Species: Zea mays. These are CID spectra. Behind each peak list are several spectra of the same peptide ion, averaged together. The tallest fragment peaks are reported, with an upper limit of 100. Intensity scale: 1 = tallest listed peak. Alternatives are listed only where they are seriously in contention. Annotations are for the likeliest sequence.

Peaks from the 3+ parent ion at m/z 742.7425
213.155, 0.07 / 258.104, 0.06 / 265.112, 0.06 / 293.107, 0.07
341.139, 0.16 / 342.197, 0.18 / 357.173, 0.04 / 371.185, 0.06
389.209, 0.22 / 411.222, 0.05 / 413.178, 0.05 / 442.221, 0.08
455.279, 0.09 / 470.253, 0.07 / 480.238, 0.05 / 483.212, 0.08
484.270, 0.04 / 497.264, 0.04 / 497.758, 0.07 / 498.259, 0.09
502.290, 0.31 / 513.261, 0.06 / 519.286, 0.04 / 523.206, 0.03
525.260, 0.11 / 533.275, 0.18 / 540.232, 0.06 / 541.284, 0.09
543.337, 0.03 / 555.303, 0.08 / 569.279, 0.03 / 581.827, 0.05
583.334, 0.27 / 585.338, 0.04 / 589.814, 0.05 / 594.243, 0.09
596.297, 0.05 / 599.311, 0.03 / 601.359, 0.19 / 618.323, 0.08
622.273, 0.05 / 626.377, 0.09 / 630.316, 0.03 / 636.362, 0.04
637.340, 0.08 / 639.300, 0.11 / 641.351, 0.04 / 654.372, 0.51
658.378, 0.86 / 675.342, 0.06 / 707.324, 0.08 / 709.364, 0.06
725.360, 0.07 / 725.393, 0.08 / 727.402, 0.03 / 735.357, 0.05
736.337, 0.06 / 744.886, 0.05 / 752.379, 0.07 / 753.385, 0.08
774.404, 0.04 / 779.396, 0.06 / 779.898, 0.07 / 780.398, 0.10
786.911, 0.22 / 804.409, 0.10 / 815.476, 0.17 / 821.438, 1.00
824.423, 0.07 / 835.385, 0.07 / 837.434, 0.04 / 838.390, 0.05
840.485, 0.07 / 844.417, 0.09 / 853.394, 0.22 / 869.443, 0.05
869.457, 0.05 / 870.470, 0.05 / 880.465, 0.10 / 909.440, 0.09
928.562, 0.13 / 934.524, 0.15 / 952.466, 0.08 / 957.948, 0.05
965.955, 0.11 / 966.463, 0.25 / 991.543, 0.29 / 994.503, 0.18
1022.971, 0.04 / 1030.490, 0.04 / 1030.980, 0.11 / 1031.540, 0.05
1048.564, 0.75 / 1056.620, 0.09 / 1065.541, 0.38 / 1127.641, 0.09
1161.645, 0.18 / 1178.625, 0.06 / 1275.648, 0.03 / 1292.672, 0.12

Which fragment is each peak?
y3 +NQK 389.209 | y4 +L 502.290 | y5 +V 601.359 | y6 +G 658.378 | y7 +Y 821.438 | y7 2+ 411.222 | y8 +I 934.524 | y9 +G 991.543 | y10 +G 1048.564 | y11 +L 1161.645 | y15 2+ 786.911 | b2 +LV 213.155 | b3 +E 342.197 | b4 +I 455.279 | b5 +Q 583.334 | b6 +A 654.372 | b8 +PE 880.465 | b9 +N 994.503 | b10 +A 1065.541 | b11 +L 1178.625 | b13 +GG 1292.672 | y6-NH3 641.351 | y7-NH3 804.409 | y10-NH3 1031.540 | b6-H2O 636.362 | b6-NH3 637.340 | b13-NH3 1275.648 | a6 626.377 | PEN internal 341.139 | EIQ internal 371.185 | EIQA internal 442.221 | VEIQ internal 470.253 | PENAL internal 525.260

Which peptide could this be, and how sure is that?
LVEIQAPENALGGIYGVLNQK
Estimated confidence: firm, 99%